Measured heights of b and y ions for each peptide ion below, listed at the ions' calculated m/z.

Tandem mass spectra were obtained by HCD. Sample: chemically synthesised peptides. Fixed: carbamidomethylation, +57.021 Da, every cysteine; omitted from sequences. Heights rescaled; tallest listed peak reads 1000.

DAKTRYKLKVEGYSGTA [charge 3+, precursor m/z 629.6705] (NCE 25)
  187.071 33 "b2"
  191.103 402 "y2"
  248.124 94 "y3"
  335.156 47 "y4"
  432.240 36 "b7^2"
  488.782 29 "b8^2"
  552.830 67 "b9^2"
  602.364 77 "b10^2"
  666.885 123 "b11^2"
  695.396 52 "b12^2"
  776.928 423 "b13^2"
  786.923 37 "y14^2"
  820.444 490 "b14^2"
  848.954 1000 "b15^2"
  899.478 496 "b16^2"

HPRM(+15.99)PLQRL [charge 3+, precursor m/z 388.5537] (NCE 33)
  132.102 89 "y1"
  196.114 286 "b3^2"
  235.119 159 "b2"
  269.631 123 "b4^2"
  288.203 86 "y2"
  313.703 74 "y5^2"
  416.262 708 "y3"
  465.271 62 "y7^2"
  513.797 1000 "y8^2"
  529.346 239 "y4"
  626.398 866 "y5"
  773.434 85 "y6"

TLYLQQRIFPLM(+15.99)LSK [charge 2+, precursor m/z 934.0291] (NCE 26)
  147.113 96 "y1"
  215.139 125 "b2"
  234.145 211 "y2"
  347.229 153 "y3"
  378.202 152 "b3"
  491.286 42 "b4"
  494.264 91 "y4"
  630.859 56 "b10^2"
  687.401 61 "b11^2"
  704.401 587 "y6"
  745.432 65 "y12^2"
  760.918 133 "b12^2"
  817.460 85 "b13^2"
  826.963 232 "y13^2"
  851.470 176 "y7"
  860.976 83 "b14^2"
  903.505 94 "b7"
  964.554 36 "y8"
  1016.589 219 "b8"
  1120.655 48 "y9"
  1163.657 1000 "b9"
  1248.713 60 "y10"
  1373.794 137 "b11"
  1376.772 47 "y11"
  1489.856 26 "y12"
  1520.829 114 "b12"
  1633.913 80 "b13"
  1720.945 41 "b14"

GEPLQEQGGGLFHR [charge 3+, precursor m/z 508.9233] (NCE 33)
  156.593 36 "y2^2"
  175.119 694 "y1"
  187.071 664 "b2"
  230.127 83 "y3^2"
  284.124 114 "b3"
  286.669 67 "y4^2"
  312.178 356 "y2"
  315.180 104 "y5^2"
  343.690 100 "y6^2"
  372.201 156 "y7^2"
  436.230 158 "y8^2"
  459.246 851 "y3"
  500.752 301 "y9^2"
  564.781 342 "y10^2"
  572.330 92 "y4"
  621.323 448 "y11^2"
  629.352 273 "y5"
  669.849 1000 "y12^2"
  686.373 281 "y6"
  743.395 623 "y7"
  871.453 293 "y8"
  1000.496 259 "y9"
  1128.554 136 "y10"